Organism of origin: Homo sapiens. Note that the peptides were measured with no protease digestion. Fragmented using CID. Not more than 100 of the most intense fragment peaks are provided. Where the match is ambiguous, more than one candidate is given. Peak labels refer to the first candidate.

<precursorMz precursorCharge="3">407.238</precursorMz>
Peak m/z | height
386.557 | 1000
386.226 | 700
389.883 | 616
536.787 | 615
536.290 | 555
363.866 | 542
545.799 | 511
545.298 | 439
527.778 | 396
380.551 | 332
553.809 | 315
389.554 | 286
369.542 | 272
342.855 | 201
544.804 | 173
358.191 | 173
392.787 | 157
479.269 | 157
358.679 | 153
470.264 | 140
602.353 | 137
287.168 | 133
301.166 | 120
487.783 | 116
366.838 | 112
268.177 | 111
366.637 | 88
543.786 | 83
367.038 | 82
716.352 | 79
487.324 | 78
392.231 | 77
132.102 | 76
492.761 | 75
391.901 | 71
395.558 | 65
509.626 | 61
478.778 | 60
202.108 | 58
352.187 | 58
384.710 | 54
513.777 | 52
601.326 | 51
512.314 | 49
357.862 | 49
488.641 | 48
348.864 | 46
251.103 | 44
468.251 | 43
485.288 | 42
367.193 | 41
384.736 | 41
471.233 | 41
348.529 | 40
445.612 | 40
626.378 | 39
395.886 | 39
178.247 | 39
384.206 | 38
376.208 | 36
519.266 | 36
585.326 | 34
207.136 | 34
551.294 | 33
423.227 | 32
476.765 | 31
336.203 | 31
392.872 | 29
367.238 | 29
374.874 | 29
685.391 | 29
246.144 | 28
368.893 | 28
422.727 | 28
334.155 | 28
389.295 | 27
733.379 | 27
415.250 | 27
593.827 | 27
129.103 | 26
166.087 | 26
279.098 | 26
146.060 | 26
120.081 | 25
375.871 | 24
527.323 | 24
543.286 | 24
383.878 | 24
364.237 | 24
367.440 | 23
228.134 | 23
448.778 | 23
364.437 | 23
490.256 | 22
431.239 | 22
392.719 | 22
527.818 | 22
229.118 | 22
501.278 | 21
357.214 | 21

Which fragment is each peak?
120.081 (imm F); 132.102 (y1); 228.134 (y2-H2O); 229.118 (y2-NH3); 246.144 (y2); 268.177 (b2-NH3); 301.166 (b4-NH3++); 357.214 (internal DKL); 358.191 (b5-H2O++); 358.679 (b5-NH3++); 367.193 (b5++); 415.250 (b3-NH3); 422.727 (b6-NH3++); 431.239 (b6++); 468.251 (y7++); 478.778 (b7-H2O++); 479.269 (b7-NH3++); 487.324 (y4); 487.783 (b7++); 490.256 (internal RFW); 536.290 (b8-NH3++); 536.787 (b8-NH3++ iso1); 544.804 (b8++); 585.326 (y5-NH3); 601.326 (b4-NH3); 602.353 (y5); 716.352 (b5-NH3); 733.379 (b5)

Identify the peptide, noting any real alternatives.
KRFWDKLNL
Confidence in the match: 99%